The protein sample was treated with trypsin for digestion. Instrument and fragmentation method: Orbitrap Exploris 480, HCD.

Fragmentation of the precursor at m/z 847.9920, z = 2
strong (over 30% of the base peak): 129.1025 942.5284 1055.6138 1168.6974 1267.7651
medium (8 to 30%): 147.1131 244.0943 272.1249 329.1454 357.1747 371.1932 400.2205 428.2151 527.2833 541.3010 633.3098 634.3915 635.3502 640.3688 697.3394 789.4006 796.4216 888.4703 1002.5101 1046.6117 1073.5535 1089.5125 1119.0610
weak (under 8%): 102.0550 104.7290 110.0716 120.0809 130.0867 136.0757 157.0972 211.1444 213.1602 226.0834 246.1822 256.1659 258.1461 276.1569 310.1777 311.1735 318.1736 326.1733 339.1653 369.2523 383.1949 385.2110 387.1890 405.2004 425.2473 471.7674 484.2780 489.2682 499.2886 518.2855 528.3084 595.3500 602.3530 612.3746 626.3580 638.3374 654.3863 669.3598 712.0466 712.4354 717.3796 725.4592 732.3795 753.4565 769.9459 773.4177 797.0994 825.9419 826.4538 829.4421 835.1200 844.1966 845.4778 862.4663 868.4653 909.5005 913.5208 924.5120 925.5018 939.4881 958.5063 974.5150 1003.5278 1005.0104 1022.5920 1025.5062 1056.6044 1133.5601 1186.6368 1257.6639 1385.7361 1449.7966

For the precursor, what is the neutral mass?
1693.969 Da, which is the difference m/z − 1.00728 multiplied by 2.

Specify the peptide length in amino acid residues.
Residue count: 16.

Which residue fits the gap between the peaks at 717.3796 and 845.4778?
It works out to 128.0982, which fits lysine (K) (residue mass 128.0950).

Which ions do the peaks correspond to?
immonium E	102.0550
a_2	129.1025
y_1-17	130.0867
y_1	147.1131
b_2	157.0972
internal-IP	211.1444
internal-VL	213.1602
internal-NE-18	226.0834
internal-NE	244.0943
y_2	246.1822
internal-GVV	256.1659
b_3	272.1249
b_4	329.1454
internal-GVVL	369.2523
internal-VDGV	371.1932
a_5	400.2205
b_5	428.2151
y_8^2+	471.7674
y_4	489.2682
a_6	499.2886
b_6	527.2833
y_9^2+	528.3084
b_12-17^2+	595.3500
y_5	602.3530
a_7	612.3746
y_11^2+	634.3915
b_7	640.3688
y_13^2+	712.4354
y_6	717.3796
a_8	725.4592
b_8	753.4565
y_14^2+	769.9459
y_7	845.4778
y_8-18	924.5120
y_8-17	925.5018
y_8	942.5284
y_9	1055.6138
y_10	1168.6974
y_11	1267.7651
b_14	1449.7966

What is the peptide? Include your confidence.
GVDGVVLIPKDINEVK
Probability: 99%

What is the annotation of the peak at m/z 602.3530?
The ion y_5 gives the peak at m/z 602.3530; it corresponds to the last 5 residues (INEVK), charge 1+.

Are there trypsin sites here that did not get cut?
1 missed, following K10.